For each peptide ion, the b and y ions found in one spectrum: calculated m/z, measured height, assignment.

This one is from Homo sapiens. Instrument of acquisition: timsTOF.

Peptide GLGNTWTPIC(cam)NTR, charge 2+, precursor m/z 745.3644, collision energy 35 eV
BEGIN PEAKS
342.177 <0.20> b4
443.225 <0.30> b5
550.240 <0.30> y4
629.304 <0.15> b6
663.324 <0.22> y5
730.352 <0.17> b7
760.377 <1.00> y6
827.405 <0.29> b8
861.425 <0.30> y7
1047.504 <0.17> y8
1100.519 <0.17> b10
1148.552 <0.16> y9
1214.562 <0.10> b11
END PEAKS

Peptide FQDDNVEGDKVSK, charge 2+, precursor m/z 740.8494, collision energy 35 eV
BEGIN PEAKS
234.145 <0.37> y2
276.134 <0.59> b2
391.161 <0.39> b3
461.308 <0.22> y4
506.188 <0.24> b4
620.231 <0.23> b5
633.357 <1.00> y6
719.299 <0.25> b6
762.399 <0.29> y7
848.342 <0.24> b7
861.468 <0.23> y8
905.364 <0.13> b8
975.511 <0.16> y9
1020.391 <0.53> b9
1090.537 <0.19> y10
1148.485 <0.32> b10
1205.564 <0.14> y11
1247.554 <0.22> b11
1334.586 <0.16> b12
END PEAKS

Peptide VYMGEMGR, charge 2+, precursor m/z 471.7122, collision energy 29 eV
BEGIN PEAKS
232.140 <0.12> y2
263.139 <0.13> b2
363.181 <0.13> y3
394.180 <0.12> b3
492.223 <0.21> y4
549.245 <1.00> y5
680.285 <0.84> y6
711.284 <0.08> b6
843.349 <0.19> y7
END PEAKS

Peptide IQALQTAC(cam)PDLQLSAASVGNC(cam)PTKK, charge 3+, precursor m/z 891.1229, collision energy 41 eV
BEGIN PEAKS
242.150 <0.31> b2
313.187 <0.39> b3
426.271 <0.32> b4
473.308 <0.65> y4
495.755 <0.66> y9++
554.330 <0.51> b5
610.309 <0.60> y12++
655.377 <0.46> b6
726.414 <0.34> b7
747.382 <0.53> y6
787.422 <0.77> y15++
804.403 <0.35> y7
886.445 <0.44> b8
893.462 <1.00> y17++
973.477 <0.59> y18++
990.504 <0.65> y9
1008.996 <0.71> y19++
1059.520 <0.27> y20++
1061.541 <0.28> y10
1098.525 <0.47> b10
1123.549 <0.49> y21++
1132.578 <0.40> y11
1180.091 <0.49> y22++
1215.609 <0.48> y23++
1219.610 <0.25> y12
1332.694 <0.17> y13
END PEAKS

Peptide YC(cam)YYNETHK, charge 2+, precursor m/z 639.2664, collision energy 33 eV
BEGIN PEAKS
284.172 <0.20> y2
324.101 <0.36> b2
385.219 <0.27> y3
487.165 <0.15> b3
514.262 <0.13> y4
628.305 <1.00> y5
791.368 <0.58> y6
954.432 <0.18> y7
1114.462 <0.17> y8
END PEAKS